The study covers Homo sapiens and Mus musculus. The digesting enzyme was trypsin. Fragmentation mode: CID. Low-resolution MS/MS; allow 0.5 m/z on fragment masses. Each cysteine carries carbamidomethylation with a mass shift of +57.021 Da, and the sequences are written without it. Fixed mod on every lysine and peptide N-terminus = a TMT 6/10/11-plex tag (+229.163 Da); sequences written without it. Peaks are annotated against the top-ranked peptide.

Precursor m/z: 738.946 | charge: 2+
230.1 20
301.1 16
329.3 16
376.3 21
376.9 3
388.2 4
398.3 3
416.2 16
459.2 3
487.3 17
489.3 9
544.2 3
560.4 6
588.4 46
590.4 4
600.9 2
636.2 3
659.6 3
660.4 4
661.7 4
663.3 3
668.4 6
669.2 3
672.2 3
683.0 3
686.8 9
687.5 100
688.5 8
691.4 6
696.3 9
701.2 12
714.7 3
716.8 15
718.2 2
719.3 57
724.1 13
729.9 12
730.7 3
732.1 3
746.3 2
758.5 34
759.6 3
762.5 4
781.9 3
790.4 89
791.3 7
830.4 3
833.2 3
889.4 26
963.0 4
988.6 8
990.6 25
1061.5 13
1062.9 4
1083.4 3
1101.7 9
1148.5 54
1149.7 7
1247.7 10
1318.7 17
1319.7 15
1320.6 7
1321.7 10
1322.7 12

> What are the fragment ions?
376.3 y1, 489.3 y2, 590.4 y3, 687.5 y4, 758.5 y5, 889.4 y6, 990.6 y7, 1061.5 y8, 1148.5 y9, 329.3 b1, 416.2 b2, 487.3 b3, 588.4 b4, 719.3 b5, 790.4 b6, 988.6 b8, 1101.7 b9, 398.3 b2-H2O, 301.1 a1, 388.2 a2, 560.4 a4, 691.4 a5, 762.5 a6, 729.9 parent-H2O 2+, 688.5 y4 isotope, 759.6 y5 isotope, 791.3 b6 isotope, 1149.7 y9 isotope

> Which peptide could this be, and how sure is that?
  VSATMAPTLK [0.99]